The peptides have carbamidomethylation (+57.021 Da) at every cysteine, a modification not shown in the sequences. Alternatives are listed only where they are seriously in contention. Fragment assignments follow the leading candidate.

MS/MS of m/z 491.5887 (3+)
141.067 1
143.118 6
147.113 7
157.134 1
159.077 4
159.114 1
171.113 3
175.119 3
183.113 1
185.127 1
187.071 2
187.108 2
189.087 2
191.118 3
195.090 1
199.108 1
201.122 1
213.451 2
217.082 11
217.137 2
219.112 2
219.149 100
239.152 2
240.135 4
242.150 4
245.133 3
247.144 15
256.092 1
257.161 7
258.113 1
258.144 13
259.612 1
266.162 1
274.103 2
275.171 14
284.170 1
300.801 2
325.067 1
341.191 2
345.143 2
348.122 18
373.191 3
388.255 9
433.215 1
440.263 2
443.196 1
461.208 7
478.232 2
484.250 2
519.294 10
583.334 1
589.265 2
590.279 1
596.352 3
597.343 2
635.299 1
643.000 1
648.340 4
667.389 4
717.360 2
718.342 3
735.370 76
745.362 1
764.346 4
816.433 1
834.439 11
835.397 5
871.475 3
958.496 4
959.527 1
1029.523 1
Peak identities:
y1 +K	147.113
y2 +H	284.170
y3 +G	341.191
y4 +V	440.263
y6 +GV	596.352
y7 +A	667.389
y9 +GF	871.475
y10 +S	958.496
b2 +VA	171.113
b3 +S	258.144
y2-H2O	266.162
b3-H2O	240.135
a2	143.118
Assignment: VASADASGFAGVVGHK
Posterior probability: 90%
Modified residues: none
Calculated mass: 1471.7419 Da
Mass error: +1.6 ppm
Backbone bonds with an ion: 10 of 15
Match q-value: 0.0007
Organism: Rattus norvegicus
Termini: one end was not made by the enzyme

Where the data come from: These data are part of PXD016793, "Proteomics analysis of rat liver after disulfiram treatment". The sample material stems from Rattus norvegicus. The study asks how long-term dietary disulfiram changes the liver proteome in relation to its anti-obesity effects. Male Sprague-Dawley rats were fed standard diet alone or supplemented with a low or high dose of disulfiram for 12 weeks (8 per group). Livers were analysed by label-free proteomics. Sample conditions: strain: Sprague-Dawley; material: liver; treatment: none (standard diet alone); dose: 0 mg/kg body weight; medium: standard diet; time: 12 weeks. Cleavage enzyme: trypsin. The measurements used Q Exactive as the mass spectrometer and HCD for fragmentation.